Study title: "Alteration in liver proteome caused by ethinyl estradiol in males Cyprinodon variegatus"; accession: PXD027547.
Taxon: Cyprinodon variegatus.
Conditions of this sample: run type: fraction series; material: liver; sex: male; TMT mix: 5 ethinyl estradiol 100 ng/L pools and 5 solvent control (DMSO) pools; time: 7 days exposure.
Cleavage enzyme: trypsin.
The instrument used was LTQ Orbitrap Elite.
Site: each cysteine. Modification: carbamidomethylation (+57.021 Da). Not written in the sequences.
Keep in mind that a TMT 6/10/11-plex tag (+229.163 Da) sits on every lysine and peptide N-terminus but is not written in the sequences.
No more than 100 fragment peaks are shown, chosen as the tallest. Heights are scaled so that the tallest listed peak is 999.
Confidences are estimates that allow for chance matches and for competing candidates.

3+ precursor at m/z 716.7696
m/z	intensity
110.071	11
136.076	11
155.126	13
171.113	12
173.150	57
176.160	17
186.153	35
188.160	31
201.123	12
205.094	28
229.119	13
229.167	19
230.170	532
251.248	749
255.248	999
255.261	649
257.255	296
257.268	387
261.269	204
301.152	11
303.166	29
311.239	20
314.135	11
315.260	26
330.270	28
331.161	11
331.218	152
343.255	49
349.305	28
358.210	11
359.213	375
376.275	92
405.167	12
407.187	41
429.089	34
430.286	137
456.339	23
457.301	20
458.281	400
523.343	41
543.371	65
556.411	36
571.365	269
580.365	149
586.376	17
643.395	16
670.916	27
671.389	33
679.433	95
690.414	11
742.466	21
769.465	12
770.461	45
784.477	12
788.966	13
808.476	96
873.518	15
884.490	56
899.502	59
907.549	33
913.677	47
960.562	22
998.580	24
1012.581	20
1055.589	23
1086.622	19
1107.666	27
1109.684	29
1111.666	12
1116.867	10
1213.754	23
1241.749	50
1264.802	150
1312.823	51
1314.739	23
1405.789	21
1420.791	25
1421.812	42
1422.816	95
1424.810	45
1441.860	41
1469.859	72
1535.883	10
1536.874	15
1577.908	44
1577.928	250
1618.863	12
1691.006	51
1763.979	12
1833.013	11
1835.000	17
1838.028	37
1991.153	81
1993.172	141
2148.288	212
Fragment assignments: {"intact tag": 230.170, "b2": 458.281, "b1": 359.213, "b3": 571.365, "y10": 1577.928, "p": 2148.288, "a1": 331.218, "y7": 1264.802, "y3": 580.365, "a2": 430.286, "y5": 808.476, "y4": 679.433, "y1": 376.275, "b9": 1469.859, "a3": 543.371, "int(PTDKVE)": 899.502, "b6": 884.490, "y11": 1691.006, "b7": 1241.749, "int(PTDKV)": 770.461, "a9": 1441.860, "y2": 523.343, "y6": 907.549, "int(PTDK)": 671.389, "b8++": 670.916, "a7": 1213.754, "int(KVE)": 586.376, "b5": 769.465, "y8++": 690.414, "int(PTD)": 314.135}
Suggested sequence: EVIPTDKVEVGFK, 0.99
Theoretical neutral mass: 2147.2810 Da
Intensity explained: 42%
Bond coverage: 11 of 12